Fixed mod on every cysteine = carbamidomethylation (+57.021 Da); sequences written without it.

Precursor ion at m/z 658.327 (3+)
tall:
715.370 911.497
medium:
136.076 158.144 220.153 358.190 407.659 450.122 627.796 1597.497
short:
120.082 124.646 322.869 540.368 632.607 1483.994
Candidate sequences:
1. YAEYSFTSLPVPESNLR: 0.60
Fragment matches: imm(F) = 120.082, imm(Y) = 136.076, y6(2+) = 358.190, y6 = 715.370, y8 = 911.497

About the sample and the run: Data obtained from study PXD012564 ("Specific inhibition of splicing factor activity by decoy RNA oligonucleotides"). The sample was obtained from Homo sapiens. Digestion: trypsin. Analysis was carried out on Q Exactive. Fragment peaks have been charge-reduced to 1+ wherever their charge could be determined.